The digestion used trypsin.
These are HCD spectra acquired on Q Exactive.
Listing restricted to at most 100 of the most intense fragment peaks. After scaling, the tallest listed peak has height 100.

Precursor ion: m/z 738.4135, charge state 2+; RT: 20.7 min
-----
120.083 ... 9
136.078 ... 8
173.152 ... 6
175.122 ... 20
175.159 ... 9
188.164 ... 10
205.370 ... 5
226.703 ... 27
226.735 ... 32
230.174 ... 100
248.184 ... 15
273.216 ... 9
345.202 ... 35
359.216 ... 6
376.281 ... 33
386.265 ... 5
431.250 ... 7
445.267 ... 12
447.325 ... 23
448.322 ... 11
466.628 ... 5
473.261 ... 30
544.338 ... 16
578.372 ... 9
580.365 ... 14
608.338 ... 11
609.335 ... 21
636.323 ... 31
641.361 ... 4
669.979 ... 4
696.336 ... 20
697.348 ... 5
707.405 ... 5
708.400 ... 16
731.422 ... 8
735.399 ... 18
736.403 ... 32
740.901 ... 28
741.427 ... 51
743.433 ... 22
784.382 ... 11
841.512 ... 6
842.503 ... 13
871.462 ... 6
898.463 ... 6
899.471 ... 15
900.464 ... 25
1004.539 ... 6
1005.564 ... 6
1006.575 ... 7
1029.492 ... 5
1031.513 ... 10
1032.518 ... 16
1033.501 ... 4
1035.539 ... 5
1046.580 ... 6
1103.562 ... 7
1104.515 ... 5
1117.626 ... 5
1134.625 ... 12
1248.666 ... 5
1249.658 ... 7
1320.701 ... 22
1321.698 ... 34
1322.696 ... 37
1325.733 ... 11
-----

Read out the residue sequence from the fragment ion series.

Precursor neutral mass is 1474.812 Da (m/z 738.4135, charge state 2+).

Take water plus a proton (19.018) as the start and read the y series from the C-terminus:
y1 376.281: +357.263 = K(+229.16)
y2 447.325: +71.044 = A
y4 741.427: +294.102 = maybe F + M(+15.99), or M + Y; order not shown
Gap from the last y ion to MH+: 734.39 = a gap, not read here

b ions: N-terminus first, starting mass one proton (1.007):
b1 345.202: +344.195 = D with the terminal +229.16
b2 473.261: +128.059 = Q
b3 636.323: +163.062 = Y
b4 735.399: +99.076 = V
b5 898.463: +163.064 = Y
b6 1029.492: +131.029 = M
The last b ion falls 428.32 short of MH+ minus water, which corresponds to a gap, not read here

The matching peptide is [TMT6plex]-DQYVYMAK[TMT6plex]; 1474.790 Da is its calculated mass.

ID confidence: almost certain
Explained peaks:
  136.078 immonium Y
  230.174 tag ion
  345.202 b1
  376.281 y1
  445.267 a2
  447.325 y2
  448.322 y2 isotope
  473.261 b2
  608.338 a3
  636.323 b3
  707.405 a4
  735.399 b4
  741.427 y4
  898.463 b5
  1029.492 b6